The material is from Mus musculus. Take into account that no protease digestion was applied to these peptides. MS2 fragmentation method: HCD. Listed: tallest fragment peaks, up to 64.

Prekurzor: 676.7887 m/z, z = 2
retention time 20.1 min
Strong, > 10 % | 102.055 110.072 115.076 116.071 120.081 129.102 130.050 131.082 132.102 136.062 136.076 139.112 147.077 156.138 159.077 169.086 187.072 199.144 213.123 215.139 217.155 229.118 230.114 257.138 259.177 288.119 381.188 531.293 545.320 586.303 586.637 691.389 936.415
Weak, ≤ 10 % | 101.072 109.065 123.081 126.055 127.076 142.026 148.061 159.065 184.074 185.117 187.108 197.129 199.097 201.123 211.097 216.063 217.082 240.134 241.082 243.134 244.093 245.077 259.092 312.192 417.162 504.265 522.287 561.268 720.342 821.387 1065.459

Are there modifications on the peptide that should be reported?
No, none.

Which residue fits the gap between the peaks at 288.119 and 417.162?
The step is 129.043; glutamate (E) has residue mass 129.043 and matches it.

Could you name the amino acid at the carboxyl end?
Residue: leucine or isoleucine (L/I).

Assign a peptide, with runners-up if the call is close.
1. TGEEDTSEKDEL: almost certain, 99%

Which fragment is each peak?
102.055 (immonium E), 131.082 (a(2)), 132.102 (y(1)), 159.077 (b(2)), 243.134 (y(2)-H2O), 288.119 (b(3)), 417.162 (b(4)), 504.265 (y(4)), 720.342 (y(6)), 821.387 (y(7)), 936.415 (y(8)), 1065.459 (y(9))

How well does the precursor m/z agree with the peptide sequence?
The calculated value is m/z 676.7886, and the resulting error is +0.1 ppm.